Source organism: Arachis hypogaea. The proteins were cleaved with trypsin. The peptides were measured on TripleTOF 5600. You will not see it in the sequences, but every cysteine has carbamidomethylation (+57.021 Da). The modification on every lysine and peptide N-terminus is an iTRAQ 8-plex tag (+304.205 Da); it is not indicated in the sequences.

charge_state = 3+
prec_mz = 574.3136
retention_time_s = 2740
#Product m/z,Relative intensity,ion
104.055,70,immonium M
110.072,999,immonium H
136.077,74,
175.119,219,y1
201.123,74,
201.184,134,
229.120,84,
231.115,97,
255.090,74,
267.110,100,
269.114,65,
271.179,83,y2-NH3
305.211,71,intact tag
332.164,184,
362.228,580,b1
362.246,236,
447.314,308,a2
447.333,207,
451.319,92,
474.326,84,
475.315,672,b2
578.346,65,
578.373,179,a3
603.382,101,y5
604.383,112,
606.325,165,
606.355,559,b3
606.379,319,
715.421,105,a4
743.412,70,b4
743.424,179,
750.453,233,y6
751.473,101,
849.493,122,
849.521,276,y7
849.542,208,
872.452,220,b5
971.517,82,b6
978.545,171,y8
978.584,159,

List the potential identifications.
GLMHEVFTTILR - 0.99

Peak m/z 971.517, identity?
The peak at m/z 971.517 belongs to b6, i.e. the first 6 residues (GLMHEV), charge 1+.

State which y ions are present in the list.
y1, y5, y6, y7 and y8.

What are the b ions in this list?
b1, b2, b3, b4, b5 and b6.

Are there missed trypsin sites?
There are none.